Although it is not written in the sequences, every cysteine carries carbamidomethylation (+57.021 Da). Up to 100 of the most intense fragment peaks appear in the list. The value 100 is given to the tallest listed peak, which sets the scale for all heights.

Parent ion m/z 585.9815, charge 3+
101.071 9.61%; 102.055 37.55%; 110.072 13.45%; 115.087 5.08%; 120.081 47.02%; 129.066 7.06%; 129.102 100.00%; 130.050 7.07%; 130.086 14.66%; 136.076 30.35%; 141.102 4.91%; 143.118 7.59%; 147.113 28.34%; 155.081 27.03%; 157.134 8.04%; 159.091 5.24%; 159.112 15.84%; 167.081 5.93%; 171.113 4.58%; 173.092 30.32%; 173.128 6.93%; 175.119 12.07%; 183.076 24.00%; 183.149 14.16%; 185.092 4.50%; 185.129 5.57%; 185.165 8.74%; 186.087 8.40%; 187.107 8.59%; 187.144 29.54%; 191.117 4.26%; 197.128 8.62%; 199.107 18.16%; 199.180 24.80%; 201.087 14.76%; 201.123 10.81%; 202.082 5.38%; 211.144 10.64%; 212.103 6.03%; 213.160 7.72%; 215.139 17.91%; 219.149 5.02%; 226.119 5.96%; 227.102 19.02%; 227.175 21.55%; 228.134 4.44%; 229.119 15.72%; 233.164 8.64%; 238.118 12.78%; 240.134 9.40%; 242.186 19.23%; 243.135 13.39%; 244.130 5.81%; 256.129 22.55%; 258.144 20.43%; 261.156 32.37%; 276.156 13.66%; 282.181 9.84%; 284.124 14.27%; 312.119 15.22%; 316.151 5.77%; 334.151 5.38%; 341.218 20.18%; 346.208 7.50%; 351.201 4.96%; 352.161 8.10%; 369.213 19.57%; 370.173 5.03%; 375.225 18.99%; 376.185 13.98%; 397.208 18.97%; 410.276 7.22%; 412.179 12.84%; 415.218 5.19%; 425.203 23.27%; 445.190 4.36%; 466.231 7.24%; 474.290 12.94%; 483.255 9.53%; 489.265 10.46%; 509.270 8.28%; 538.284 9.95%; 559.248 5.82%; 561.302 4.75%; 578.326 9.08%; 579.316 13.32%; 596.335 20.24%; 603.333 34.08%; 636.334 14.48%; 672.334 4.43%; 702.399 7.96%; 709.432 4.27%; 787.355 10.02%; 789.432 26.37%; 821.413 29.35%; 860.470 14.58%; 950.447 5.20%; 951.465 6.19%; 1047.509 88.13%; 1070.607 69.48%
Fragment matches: [(147.11, "y1+"), (261.16, "y2+"), (376.19, "y3+"), (489.27, "y4+"), (636.33, "y5+"), (821.41, "y7+"), (950.45, "y8+"), (1047.51, "y9+"), (227.18, "b2+"), (341.22, "b3+"), (596.34, "b6+"), (709.43, "b7+"), (129.10, "y1-H2O+"), (130.09, "y1-NH3+"), (244.13, "y2-NH3+"), (578.33, "b6-H2O+"), (579.32, "b6-NH3+"), (199.18, "a2+"), (238.12, "internal-PSA-H2O"), (256.13, "internal-PSA"), (282.18, "internal-AIP"), (284.12, "internal-PEG"), (369.21, "internal-PSAI"), (370.17, "internal-NPSA"), (397.21, "internal-IPEG"), (412.18, "internal-PEGQ"), (559.25, "internal-PEGQF"), (672.33, "internal-PEGQFI"), (101.07, "immonium Q"), (102.06, "immonium E"), (120.08, "immonium F")]
Candidates: {"ILNPSAIPEGQFIDNK": "99%"}
Modified residues: none; Formula: C79H126N20O25; Calculated mass: 1754.9203 Da; Precursor mass error: +1.3 ppm; Intensity explained: 44%; Cleavages seen: 11 of 15; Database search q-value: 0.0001; Protein: Slow myosin heavy chain 2 (smyhc2, B6IDE1); Organism: Danio rerio; Measured neutral mass: 1754.923 Da

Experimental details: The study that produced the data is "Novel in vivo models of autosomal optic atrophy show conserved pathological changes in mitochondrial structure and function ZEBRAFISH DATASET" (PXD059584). Organism: Danio rerio. The digesting enzyme was trypsin. MS/MS acquired on Q Exactive. Fragment peaks have been charge-reduced to 1+ wherever their charge could be determined.